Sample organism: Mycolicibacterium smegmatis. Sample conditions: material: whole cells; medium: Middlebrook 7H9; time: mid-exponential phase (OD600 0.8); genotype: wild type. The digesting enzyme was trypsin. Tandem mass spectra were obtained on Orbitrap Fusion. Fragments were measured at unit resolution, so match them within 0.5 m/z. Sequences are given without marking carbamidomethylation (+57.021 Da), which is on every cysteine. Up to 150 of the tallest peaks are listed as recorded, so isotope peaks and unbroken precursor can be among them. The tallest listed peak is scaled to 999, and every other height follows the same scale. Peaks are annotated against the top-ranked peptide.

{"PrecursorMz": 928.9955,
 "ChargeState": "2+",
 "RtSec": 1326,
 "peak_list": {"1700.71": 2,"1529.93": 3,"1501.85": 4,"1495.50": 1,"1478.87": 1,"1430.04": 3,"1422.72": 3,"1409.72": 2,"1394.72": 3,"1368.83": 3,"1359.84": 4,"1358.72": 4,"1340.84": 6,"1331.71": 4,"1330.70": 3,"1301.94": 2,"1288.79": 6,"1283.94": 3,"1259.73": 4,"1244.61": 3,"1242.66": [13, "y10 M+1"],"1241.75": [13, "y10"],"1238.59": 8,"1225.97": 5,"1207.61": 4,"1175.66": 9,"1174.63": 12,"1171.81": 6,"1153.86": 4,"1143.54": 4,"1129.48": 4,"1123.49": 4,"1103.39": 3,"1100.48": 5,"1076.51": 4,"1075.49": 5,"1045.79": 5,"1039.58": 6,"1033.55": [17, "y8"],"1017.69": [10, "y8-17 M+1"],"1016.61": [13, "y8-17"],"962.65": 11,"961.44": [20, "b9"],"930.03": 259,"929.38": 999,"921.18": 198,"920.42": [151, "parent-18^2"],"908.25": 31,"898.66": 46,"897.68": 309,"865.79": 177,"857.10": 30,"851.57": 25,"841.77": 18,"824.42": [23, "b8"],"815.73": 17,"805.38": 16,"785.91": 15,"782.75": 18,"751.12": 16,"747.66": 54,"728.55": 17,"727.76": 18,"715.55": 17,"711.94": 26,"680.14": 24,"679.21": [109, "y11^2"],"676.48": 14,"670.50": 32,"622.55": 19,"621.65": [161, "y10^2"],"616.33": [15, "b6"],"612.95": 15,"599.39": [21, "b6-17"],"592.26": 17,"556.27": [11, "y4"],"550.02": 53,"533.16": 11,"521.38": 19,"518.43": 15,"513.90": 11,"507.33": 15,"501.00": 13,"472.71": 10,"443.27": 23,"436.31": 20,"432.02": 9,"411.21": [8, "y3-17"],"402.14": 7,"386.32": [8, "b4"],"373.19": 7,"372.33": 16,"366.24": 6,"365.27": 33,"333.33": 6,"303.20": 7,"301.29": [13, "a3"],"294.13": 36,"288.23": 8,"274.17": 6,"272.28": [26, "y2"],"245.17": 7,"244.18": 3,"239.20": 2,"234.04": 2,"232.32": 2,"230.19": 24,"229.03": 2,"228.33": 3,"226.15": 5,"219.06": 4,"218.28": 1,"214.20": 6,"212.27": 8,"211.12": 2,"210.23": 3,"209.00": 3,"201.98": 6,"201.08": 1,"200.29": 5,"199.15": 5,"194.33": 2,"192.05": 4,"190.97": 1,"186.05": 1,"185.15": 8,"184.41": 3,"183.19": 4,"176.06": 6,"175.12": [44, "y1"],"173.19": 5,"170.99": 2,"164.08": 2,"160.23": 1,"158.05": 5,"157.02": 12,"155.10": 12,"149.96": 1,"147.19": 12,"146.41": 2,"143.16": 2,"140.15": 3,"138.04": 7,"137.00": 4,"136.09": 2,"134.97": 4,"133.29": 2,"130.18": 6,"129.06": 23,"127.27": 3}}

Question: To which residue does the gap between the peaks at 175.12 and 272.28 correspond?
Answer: That is a gap of 97.16, so it matches proline (P) (residue mass 97.05).

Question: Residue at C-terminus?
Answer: R = arginine.

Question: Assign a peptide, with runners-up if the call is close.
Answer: KVTGDDAHHNLLQRPR
Confidence in the match: 99%
Competing matches: none in contention

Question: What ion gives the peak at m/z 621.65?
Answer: The peak at m/z 621.65 belongs to y10^2, i.e. the last 10 residues (AHHNLLQRPR), charge 2+.

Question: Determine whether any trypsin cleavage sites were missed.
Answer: 1, namely after K1.

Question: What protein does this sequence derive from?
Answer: Cytochrome bc1 complex cytochrome b subunit (MSMEG_4263, A0R052), residues 353 to 368.

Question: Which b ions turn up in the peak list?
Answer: b4, b6, b8 and b9.